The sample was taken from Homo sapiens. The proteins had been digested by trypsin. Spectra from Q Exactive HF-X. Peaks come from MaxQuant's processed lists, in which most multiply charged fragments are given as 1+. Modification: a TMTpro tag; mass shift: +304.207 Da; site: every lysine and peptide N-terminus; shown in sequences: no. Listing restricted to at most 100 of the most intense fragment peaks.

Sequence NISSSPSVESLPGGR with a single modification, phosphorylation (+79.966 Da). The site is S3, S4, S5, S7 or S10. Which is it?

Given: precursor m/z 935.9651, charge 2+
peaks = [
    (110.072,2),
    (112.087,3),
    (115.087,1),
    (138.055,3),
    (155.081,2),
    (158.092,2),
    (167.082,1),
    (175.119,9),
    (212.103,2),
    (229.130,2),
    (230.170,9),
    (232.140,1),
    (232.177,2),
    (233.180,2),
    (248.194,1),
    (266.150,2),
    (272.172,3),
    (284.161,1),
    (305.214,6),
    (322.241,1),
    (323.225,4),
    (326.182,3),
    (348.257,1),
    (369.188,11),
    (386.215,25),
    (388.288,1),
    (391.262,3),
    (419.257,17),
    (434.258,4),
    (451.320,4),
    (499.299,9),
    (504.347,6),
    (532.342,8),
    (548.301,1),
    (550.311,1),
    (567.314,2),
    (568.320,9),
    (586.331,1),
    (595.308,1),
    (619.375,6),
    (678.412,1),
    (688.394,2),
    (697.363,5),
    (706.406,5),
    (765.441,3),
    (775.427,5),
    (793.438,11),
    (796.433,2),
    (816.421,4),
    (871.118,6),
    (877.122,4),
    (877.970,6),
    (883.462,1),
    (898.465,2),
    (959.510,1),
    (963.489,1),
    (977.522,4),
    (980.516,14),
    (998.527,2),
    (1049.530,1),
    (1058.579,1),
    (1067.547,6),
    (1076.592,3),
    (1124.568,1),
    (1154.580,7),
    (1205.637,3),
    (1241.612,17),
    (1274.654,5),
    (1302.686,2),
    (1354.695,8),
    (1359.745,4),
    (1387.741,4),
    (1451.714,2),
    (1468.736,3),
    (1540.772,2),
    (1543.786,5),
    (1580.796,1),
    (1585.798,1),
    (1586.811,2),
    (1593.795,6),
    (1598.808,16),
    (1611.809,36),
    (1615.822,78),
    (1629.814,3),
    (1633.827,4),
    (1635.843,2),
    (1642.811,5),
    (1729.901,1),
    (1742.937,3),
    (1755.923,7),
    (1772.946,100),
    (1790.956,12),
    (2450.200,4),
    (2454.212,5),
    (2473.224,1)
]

The site turns out to be S10: NISSSPSVES[Phospho]LPGGR. Evidence: b7 at 977.522, b8 at 1076.592 and b9 at 1205.637. Fits S10. Does not fit S7. It is S10, and not S5, that fits b5 at 793.438, b7 at 977.522 and b8 at 1076.592. Modification at S10 explains b4 at 706.406, b5 at 793.438 and b7 at 977.522; modification at S4 does not.

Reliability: 99%
Fragment assignments: 112.087 (imm R-NH3), 158.092 (y1-NH3), 175.119 (y1), 212.103 (internal PGG), 232.140 (y2), 266.150 (internal PSV-H2O), 284.161 (internal PSV), 305.214 (tag ion), 369.188 (y4-NH3), 386.215 (y4), 391.262 (a1), 419.257 (b1), 499.299 (y5), 504.347 (a2), 532.342 (b2), 568.320 (y6-H3PO4), 619.375 (b3), 678.412 (a4), 688.394 (b4-H2O), 697.363 (y7-H3PO4), 706.406 (b4), 765.441 (a5), 775.427 (b5-H2O), 793.438 (b5), 796.433 (y8-H3PO4), 883.462 (y9-H3PO4), 959.510 (b7-H2O), 977.522 (b7), 980.516 (y10-H3PO4), 1058.579 (b8-H2O), 1067.547 (y11-H3PO4), 1076.592 (b8), 1154.580 (y12-H3PO4), 1205.637 (b9), 1241.612 (y13-H3PO4), 1274.654 (b10-H3PO4), 1354.695 (y14-H3PO4), 1387.741 (b11-H3PO4)